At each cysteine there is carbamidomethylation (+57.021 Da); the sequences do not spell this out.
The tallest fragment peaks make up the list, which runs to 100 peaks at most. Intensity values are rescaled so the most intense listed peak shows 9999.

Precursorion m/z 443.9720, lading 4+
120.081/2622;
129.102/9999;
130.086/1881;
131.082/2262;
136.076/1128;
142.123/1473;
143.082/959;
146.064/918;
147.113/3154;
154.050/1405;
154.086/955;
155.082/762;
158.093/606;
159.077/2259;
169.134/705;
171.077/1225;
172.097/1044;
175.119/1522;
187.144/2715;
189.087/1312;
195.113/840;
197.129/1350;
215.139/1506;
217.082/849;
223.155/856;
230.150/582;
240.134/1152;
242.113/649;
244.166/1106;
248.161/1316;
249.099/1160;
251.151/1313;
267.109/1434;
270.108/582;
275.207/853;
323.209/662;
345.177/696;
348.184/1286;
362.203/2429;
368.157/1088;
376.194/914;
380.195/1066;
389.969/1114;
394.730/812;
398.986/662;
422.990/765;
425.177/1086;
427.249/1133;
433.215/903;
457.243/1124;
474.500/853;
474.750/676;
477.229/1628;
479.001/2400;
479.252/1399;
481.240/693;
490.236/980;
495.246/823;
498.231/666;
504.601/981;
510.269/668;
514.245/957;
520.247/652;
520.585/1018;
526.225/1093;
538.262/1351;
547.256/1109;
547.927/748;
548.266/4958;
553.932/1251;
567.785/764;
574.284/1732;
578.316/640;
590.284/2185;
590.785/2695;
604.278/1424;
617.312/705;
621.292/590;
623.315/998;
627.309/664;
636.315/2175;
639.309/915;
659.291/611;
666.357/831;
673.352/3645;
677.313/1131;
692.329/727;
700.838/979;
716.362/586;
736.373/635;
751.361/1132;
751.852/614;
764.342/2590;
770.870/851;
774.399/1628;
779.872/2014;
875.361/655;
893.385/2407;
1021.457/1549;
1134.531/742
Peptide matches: {"ITGTEHLKESEADNTK": 0.99}
Mods: none
Monoisotopic mass: 1771.8588 Da
Precursor mass error: +0.0 ppm
Matched intensity: 42%
Source protein: PDZ and LIM domain protein 5 (PDLIM5, Q96HC4)
Position in protein: 289-304
Neutral mass: 1771.859 Da
Interpreted peaks:
y1-H2O+ 129.102
y5+ 548.266
y1+ 147.113
a2+ 187.144
y7+ 764.342
y3+ 362.203
y8+ 893.385
y11++ 636.315
y14++ 779.872
y1-NH3+ 130.086
y4+ 477.229
b2+ 215.139
b2-H2O+ 197.129
y2+ 248.161
y15+++ 553.932
y13++ 751.361
y6+ 677.313
a3+ 244.166
int(TEH) 368.157
int(GTEH) 425.177
int(EHL) 380.195
y14+++ isotope 520.585
y12++ 700.838
b6+ 639.309
y14-H2O++ 770.870
y10++ 567.785
y12-NH3++ 692.329
y3-NH3+ 345.177
int(TEHL) 481.240
y11-H2O++ 627.309
y14+++ 520.247
y2-H2O+ 230.150

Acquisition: Organism: Homo sapiens. The sample: clinical group: histologically normal; time: fetal; material: liver; extract: basic reversed-phase peptide fractionation; method: basic reversed-phase fractionation, LTQ Orbitrap Elite; fraction: 14. Peptides were fragmented with HCD.